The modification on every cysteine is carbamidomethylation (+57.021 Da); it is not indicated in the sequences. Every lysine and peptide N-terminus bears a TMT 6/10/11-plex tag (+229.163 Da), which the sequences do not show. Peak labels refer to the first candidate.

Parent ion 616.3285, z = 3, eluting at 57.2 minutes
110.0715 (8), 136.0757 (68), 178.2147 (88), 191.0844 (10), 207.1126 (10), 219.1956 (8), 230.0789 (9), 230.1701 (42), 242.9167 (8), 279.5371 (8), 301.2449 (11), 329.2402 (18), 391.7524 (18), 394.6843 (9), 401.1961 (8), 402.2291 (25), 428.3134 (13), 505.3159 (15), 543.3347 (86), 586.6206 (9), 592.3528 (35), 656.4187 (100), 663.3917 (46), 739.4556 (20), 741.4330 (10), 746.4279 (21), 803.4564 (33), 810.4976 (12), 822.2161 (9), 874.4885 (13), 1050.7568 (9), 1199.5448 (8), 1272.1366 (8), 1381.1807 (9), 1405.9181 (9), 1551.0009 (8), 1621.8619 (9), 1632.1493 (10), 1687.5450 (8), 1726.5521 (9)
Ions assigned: y2 (505.32), y3 (592.35), y4 (663.39), b1 (329.24), b2 (428.31), b3 (543.33), b4 (656.42), b5 (803.46), b6 (874.49), y5-64 (746.43), b5-64 (739.46), b6-64 (810.50), a1 (301.24), Y immonium (136.08), whole tag (230.17)
Ranking:
  VVDLM[Oxidation]AYM[Oxidation]ASKE [confident]
Chemical formula: C75[13C]8H137N15[15N]2O25S2 | Mass error: +0.8 ppm | Matched intensity: 62% | Cleavages seen: 9 of 11 | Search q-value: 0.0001 | Order not fixed by the main ion series: Y7-M8, K11-E12

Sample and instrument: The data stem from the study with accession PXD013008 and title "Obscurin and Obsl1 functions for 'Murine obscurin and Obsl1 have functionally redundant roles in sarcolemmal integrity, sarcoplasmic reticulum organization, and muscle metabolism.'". In terms of species, the sample is from Mus musculus. Proteins were subjected to digestion with trypsin. Instrument and fragmentation method: LTQ Orbitrap Elite, HCD.